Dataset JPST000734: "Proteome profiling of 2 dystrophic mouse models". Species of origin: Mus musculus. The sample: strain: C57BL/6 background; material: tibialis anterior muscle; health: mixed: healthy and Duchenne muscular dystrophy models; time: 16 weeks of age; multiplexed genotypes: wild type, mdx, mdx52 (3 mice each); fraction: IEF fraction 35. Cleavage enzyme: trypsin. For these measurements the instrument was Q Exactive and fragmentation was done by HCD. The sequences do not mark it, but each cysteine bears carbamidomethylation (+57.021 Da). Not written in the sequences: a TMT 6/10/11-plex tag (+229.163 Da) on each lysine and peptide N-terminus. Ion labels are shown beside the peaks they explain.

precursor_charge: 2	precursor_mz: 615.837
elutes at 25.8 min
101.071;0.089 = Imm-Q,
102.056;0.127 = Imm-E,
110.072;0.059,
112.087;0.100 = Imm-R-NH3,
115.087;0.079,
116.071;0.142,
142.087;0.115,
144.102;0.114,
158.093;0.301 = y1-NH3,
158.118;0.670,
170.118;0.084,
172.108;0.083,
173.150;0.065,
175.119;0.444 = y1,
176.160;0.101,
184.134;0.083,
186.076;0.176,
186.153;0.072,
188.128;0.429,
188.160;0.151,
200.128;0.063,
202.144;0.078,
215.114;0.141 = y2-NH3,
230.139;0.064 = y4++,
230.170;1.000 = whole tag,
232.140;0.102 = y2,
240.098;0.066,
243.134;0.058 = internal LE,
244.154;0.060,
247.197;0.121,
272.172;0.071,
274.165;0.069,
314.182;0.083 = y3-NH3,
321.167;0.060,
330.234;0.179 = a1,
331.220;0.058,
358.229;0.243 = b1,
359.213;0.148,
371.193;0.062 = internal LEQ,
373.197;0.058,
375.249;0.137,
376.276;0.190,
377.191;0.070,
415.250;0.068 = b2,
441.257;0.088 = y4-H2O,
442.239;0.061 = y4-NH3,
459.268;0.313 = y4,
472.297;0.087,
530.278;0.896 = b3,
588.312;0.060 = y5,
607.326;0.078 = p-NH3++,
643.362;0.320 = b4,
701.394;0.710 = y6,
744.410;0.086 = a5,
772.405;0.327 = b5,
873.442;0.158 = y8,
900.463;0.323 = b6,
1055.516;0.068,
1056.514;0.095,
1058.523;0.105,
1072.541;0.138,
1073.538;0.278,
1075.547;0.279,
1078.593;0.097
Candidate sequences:
#1 QGDLEQVGR, probability 99%
Mods: only the fixed ones
Molecular formula: C48[13C]4H88N15[15N]O18
Share of listed intensity explained: 57%
Backbone bonds with an ion: 8 of 8
Organism: Mus musculus
Neutral mass: 1229.659 Da